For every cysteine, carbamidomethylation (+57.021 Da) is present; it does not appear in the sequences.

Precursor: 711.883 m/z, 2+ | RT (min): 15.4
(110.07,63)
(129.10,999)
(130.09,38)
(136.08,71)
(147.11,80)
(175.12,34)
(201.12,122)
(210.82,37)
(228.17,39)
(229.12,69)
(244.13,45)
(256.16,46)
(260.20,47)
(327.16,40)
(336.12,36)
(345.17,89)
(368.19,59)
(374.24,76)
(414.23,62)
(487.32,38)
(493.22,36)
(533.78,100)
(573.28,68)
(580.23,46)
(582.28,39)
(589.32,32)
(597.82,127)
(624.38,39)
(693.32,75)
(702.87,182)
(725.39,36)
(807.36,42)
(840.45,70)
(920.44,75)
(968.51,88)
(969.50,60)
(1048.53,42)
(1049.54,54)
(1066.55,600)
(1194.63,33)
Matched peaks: {"110.07": "Imm-H", "129.10": "y1-H2O", "130.09": "y1-NH3", "147.11": "y1", "201.12": "a2", "228.17": "int. VK", "229.12": "b2", "260.20": "y2", "374.24": "y3", "487.32": "y4", "533.78": "y9++", "573.28": "b10-H2O++", "580.23": "int. PESEH", "582.28": "b10++", "589.32": "y10-NH3++", "597.82": "y10++", "624.38": "y5", "693.32": "int. PESEHI", "702.87": "p-H2O++", "840.45": "y7", "969.50": "y8", "1048.53": "y9-H2O", "1049.54": "y9-H2O 13C", "1066.55": "y9", "1194.63": "y10"}
Leading candidate: EVKPESEHINLK - 0.99
Modifications: none
Monoisotopic mass: 1421.7514 Da
Backbone bonds with an ion: 9 of 11
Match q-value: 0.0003
Source protein: Small ubiquitin-related modifier (LOC116302933, A0A6P8IMG7)
Measured neutral mass: 1421.751 Da

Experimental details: Sample: Actinia fragacea. Recorded for this sample: extract: SDT buffer protein extract, trypsin digest. Enzymatic digestion was performed using trypsin. Note that the instrument was Q Exactive HF.